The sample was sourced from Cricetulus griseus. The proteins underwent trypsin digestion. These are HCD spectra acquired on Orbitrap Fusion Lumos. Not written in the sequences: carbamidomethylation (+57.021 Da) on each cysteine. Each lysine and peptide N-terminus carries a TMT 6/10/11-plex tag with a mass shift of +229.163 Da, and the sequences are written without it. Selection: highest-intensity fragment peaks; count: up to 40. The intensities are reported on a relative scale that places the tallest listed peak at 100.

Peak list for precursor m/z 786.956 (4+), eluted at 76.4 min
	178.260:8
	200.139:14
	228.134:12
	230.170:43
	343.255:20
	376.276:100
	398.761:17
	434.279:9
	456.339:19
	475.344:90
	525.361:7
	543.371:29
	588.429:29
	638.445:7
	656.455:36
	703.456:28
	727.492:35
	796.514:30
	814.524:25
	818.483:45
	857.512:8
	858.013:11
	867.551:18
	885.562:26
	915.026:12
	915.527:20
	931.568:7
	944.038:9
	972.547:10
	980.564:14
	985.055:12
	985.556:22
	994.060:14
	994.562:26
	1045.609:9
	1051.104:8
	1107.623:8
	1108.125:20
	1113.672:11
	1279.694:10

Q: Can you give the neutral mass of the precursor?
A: Result 3143.795 Da; calc: (m/z − 1.00728) × 4.

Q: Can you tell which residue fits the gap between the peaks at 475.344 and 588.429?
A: The interval measures 113.085 and matches leucine or isoleucine (L/I), residue mass 113.084.

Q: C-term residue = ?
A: Lysine, written K.

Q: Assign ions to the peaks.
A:
- y1, 376.28
- y2, 475.34
- y3, 588.43
- y4, 703.46
- y5, 818.48
- y6, 931.57
- y7, 1045.61
- b1, 343.26
- b2, 456.34
- b3, 543.37
- b4, 656.46
- b5, 727.49
- b6, 814.52
- b7, 885.56
- b9, 1113.67
- b12²⁺, 857.51
- b13²⁺, 915.03
- b15²⁺, 994.06
- b17²⁺, 1107.62
- b3-H2O, 525.36
- b4-H2O, 638.45
- b6-H2O, 796.51
- b7-H2O, 867.55
- b15-H2O²⁺, 985.06
- internal IN-CO, 200.14
- internal IN, 228.13
- cleaved tag, 230.17
- b12²⁺ iso1, 858.01
- b13²⁺ iso1, 915.53
- b15-H2O²⁺ iso1, 985.56
- b15²⁺ iso1, 994.56
- b17²⁺ iso1, 1108.13

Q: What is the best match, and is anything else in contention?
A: LISLASALDENKDGTINIDDLVK 99%